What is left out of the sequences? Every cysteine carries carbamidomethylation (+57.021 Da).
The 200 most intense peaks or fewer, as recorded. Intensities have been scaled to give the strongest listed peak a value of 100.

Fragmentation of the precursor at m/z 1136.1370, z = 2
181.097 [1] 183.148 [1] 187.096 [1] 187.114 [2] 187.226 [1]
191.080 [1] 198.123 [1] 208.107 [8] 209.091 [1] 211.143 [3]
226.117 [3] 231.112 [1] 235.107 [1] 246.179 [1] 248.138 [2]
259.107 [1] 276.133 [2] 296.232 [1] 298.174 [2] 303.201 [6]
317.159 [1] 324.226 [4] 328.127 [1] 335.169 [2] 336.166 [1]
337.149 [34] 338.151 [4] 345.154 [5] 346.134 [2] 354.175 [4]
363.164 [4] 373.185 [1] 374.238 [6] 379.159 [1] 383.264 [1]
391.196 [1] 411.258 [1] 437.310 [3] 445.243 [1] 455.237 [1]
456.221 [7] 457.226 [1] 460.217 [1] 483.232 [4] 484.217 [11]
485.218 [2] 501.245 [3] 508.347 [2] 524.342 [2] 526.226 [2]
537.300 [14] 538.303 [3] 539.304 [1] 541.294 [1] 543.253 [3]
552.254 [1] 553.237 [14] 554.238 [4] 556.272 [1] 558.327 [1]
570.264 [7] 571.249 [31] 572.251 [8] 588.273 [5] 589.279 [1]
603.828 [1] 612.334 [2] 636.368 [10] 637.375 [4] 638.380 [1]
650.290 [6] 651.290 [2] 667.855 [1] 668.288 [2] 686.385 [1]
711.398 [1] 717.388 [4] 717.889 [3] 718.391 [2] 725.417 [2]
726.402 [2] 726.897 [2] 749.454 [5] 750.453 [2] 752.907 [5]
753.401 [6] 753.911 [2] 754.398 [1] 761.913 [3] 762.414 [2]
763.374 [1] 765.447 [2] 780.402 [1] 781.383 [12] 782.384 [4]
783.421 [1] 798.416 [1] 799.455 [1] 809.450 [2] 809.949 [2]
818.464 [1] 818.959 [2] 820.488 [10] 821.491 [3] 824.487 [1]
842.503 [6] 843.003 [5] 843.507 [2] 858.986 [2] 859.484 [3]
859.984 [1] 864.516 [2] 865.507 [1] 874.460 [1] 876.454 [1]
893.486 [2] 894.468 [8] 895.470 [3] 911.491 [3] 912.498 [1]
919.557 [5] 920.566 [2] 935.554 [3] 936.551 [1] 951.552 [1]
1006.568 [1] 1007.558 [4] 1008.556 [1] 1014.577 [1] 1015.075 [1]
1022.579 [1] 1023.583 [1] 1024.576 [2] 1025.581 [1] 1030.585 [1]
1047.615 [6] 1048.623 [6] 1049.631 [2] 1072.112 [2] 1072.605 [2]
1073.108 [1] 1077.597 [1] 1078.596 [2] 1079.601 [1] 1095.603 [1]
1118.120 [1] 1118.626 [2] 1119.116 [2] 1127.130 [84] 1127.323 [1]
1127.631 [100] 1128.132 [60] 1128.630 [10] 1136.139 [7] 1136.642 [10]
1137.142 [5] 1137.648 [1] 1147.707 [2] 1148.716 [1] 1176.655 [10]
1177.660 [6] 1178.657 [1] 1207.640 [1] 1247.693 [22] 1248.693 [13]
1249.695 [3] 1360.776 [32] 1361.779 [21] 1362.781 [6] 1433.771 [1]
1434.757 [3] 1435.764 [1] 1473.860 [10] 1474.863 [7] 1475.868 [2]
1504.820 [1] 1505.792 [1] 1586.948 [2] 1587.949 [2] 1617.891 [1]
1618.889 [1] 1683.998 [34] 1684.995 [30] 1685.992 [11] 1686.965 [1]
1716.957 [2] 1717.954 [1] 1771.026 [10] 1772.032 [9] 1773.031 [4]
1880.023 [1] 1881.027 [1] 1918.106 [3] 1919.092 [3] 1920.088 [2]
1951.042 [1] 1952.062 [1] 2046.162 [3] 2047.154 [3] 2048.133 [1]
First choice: QPQFSPLILAEQVAIVYAGVK - 99%
Mods: none | Molecular formula: C107H171N25O29 | Intensity explained: 85% | Cleavages seen: 19 of 20 | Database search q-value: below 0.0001 | Observed mass: 2270.259 Da
Peaks accounted for: [(246.18, "y2+"), (303.20, "y3+"), (374.24, "y4+"), (537.30, "y5+"), (636.37, "y6+"), (749.45, "y7+"), (820.49, "y8+"), (919.56, "y9+"), (1047.62, "y10+"), (1176.66, "y11+"), (1247.69, "y12+"), (1360.78, "y13+"), (1473.86, "y14+"), (1586.95, "y15+"), (1684.00, "y16+"), (842.50, "y16++"), (1771.03, "y17+"), (1918.11, "y18+"), (2046.16, "y19+"), (1023.58, "y19++"), (1072.11, "y20++"), (226.12, "b2+"), (354.18, "b3+"), (501.25, "b4+"), (588.27, "b5+"), (798.42, "b7+"), (911.49, "b8+"), (1024.58, "b9+"), (1030.59, "y10-NH3+"), (1014.58, "y19-H2O++"), (208.11, "b2-H2O+"), (209.09, "b2-NH3+"), (336.17, "b3-H2O+"), (337.15, "b3-NH3+"), (483.23, "b4-H2O+"), (484.22, "b4-NH3+"), (570.26, "b5-H2O+"), (571.25, "b5-NH3+"), (780.40, "b7-H2O+"), (781.38, "b7-NH3+"), (893.49, "b8-H2O+"), (894.47, "b8-NH3+"), (1006.57, "b9-H2O+"), (1007.56, "b9-NH3+"), (1077.60, "b10-H2O+"), (1078.60, "b10-NH3+"), (1207.64, "b11-NH3+"), (1433.77, "b13-H2O+"), (1434.76, "b13-NH3+"), (1504.82, "b14-H2O+"), (1505.79, "b14-NH3+"), (1617.89, "b15-H2O+"), (1716.96, "b16-H2O+"), (1880.02, "b17-H2O+"), (198.12, "a2+"), (1127.13, "parent-H2O++"), (1136.14, "parent++"), (183.15, "internal PL-CO"), (211.14, "internal PL"), (235.11, "internal FS"), (248.14, "internal QF-CO"), (276.13, "internal QF"), (298.17, "internal SPL"), (324.23, "internal PLI"), (345.15, "internal QFS-H2O"), (363.16, "internal QFS"), (373.19, "internal PQF"), (383.26, "internal VAIV"), (391.20, "internal VYAG"), (411.26, "internal SPLI"), (437.31, "internal PLIL"), (445.24, "internal FSPL"), (460.22, "internal PQFS"), (508.35, "internal PLILA"), (338.15, "b3-NH3+ 13C"), (485.22, "b4-NH3+ 13C"), (538.30, "y5+ 13C"), (539.30, "y5+ 13C2"), (572.25, "b5-NH3+ 13C"), (589.28, "b5+ 13C"), (637.38, "y6+ 13C"), (638.38, "y6+ 13C2"), (750.45, "y7+ 13C"), (782.38, "b7-NH3+ 13C"), (821.49, "y8+ 13C"), (843.00, "y16++ 13C"), (843.51, "y16++ 13C2"), (895.47, "b8-NH3+ 13C"), (912.50, "b8+ 13C"), (920.57, "y9+ 13C"), (1008.56, "b9-NH3+ 13C"), (1015.08, "y19-H2O++ 13C"), (1025.58, "b9+ 13C"), (1048.62, "y10+ 13C"), (1049.63, "y10+ 13C2"), (1072.61, "y20++ 13C"), (1073.11, "y20++ 13C2"), (1079.60, "b10-NH3+ 13C"), (1127.63, "parent-H2O++ 13C"), (1128.13, "parent-H2O++ 13C2"), (1128.63, "parent-H2O++ 13C3"), (1136.64, "parent++ 13C"), (1137.14, "parent++ 13C2"), (1137.65, "parent++ 13C3"), (1177.66, "y11+ 13C"), (1178.66, "y11+ 13C2"), (1248.69, "y12+ 13C"), (1249.70, "y12+ 13C2"), (1361.78, "y13+ 13C"), (1362.78, "y13+ 13C2"), (1435.76, "b13-NH3+ 13C"), (1474.86, "y14+ 13C"), (1475.87, "y14+ 13C2"), (1587.95, "y15+ 13C"), (1618.89, "b15-H2O+ 13C"), (1685.00, "y16+ 13C"), (1685.99, "y16+ 13C2"), (1717.95, "b16-H2O+ 13C"), (1772.03, "y17+ 13C"), (1773.03, "y17+ 13C2"), (1881.03, "b17-H2O+ 13C"), (2047.15, "y19+ 13C")]

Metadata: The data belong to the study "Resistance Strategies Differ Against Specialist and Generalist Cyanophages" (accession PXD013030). The sample: organism: Synechococcus; treatment: cyanophage infection. The protease here was trypsin. Fragmentation was carried out by HCD, with Q Exactive as the instrument.